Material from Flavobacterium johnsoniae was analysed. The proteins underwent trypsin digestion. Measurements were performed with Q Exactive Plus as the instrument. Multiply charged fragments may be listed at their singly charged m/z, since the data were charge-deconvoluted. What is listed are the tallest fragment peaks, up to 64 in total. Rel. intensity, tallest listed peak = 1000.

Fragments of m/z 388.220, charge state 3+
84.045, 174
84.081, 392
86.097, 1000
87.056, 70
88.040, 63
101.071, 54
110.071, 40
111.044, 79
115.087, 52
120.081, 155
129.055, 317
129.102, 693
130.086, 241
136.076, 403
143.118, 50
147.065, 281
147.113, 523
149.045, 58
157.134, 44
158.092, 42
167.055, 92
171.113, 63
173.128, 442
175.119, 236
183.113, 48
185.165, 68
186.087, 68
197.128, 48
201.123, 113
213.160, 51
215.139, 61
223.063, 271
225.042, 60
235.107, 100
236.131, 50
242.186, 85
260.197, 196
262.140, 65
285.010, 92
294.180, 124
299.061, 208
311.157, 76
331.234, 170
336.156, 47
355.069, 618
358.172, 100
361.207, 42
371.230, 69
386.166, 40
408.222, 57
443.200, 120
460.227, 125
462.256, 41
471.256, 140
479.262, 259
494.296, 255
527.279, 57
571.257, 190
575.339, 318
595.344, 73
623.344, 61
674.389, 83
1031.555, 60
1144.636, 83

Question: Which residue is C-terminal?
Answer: Lysine, written K.

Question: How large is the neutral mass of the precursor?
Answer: The calculation (m/z − 1.00728) × 3 returns 1161.638 Da.

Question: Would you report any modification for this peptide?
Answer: None.

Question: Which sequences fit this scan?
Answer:
1) LKNDPTYAIK: 99%

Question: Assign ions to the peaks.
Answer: imm(K-NH3) (84.081), imm(L/I) (86.097), imm(N) (87.056), imm(D) (88.040), y1-H2O (129.102), y1-NH3 (130.086), imm(Y) (136.076), y1 (147.113), b4²⁺ (236.131), b2 (242.186), y2 (260.197), y3 (331.234), internal TYA (336.156), internal KND (358.172), b4 (471.256), y4 (494.296), y5 (595.344), y6-H2O (674.389), y9-H2O (1031.555)

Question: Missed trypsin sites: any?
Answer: Cleavage did not occur after K2; the total is 1.

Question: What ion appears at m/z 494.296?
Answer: The ion at m/z 494.296 is y4, corresponding to the last 4 residues (YAIK), charge 1+.